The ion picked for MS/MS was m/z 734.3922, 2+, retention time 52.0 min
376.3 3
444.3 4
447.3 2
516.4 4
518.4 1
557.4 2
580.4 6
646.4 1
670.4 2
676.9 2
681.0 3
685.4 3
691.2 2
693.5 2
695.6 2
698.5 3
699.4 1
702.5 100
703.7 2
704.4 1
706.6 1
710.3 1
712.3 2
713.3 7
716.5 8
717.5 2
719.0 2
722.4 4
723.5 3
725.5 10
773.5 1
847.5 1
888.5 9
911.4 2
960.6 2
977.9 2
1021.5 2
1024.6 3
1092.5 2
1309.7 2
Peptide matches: {"(tmt)-VDISEDGM(ox)K(tmt)": "almost certain"}
PTMs: a TMT 6/10/11-plex tag on the N-terminus, oxidation on M8 and a TMT 6/10/11-plex tag on K9 | Formula: C56[13C]8H108N12[15N]2O22S | Monoisotopic mass: 1466.7692 Da | Matched intensity: 18% | Cleavages seen: 4 of 8 | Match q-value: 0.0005 | Species: Homo sapiens | Observed mass: 1466.770 Da | Order not shown by the fragments: V1-D2, I3-E5, G7-M8
Peak labels:
mz,ion
376.3,y1
444.3,b2
580.4,y3
725.5,precursor-H2O++
773.5,b5
888.5,b6
1024.6,y7
1092.5,b8

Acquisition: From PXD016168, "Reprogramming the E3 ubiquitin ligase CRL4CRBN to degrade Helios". Origin (species): Homo sapiens. Enzymatic digestion was performed using trypsin. Acquisition: CID on Orbitrap Fusion Lumos. Fragments were measured at unit resolution, so match them within 0.5 m/z.